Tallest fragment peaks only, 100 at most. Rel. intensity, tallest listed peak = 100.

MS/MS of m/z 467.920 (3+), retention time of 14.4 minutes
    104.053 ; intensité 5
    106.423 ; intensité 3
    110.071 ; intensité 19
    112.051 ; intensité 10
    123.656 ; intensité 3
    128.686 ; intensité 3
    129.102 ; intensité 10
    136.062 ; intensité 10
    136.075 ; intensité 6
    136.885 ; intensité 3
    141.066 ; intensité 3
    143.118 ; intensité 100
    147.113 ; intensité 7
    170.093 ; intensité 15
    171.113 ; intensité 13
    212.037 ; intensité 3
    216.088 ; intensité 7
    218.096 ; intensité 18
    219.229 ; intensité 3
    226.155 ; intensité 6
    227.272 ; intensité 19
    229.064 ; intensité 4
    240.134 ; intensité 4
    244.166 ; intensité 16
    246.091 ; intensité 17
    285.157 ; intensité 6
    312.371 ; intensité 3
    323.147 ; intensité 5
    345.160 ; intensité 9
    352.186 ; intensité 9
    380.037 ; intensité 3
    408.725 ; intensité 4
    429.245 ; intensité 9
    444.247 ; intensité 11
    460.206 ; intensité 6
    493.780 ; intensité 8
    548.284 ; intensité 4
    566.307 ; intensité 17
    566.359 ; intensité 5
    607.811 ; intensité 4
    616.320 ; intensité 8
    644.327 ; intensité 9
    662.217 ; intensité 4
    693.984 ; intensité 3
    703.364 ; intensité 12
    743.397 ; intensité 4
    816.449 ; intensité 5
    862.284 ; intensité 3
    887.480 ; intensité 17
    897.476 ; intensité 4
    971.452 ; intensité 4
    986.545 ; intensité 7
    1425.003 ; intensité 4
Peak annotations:
imm. M	104.053
imm. H	110.071
y1-H2O	129.102
a2	143.118
y1	147.113
b2	171.113
internal NM-CO	218.096
y2-H2O	226.155
y2	244.166
internal NM	246.091
b3	285.157
internal HGQ	323.147
internal NMV	345.160
y6++	352.186
y7++	408.725
y4	429.245
y8++	444.247
internal HHGQ	460.206
y9++	493.780
y5	566.307
y11-NH3++	607.811
y11++	616.320
y6	703.364
y7	816.449
y8	887.480
y9	986.545
Best hit: GINMVALHHGQPK
Estimated confidence: 99%
Modified residues: none; Formula: C61H100N20O16S; Bond coverage: 10 of 12; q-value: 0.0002

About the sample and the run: Proteolytic enzyme: trypsin. The data were collected using HCD fragmentation.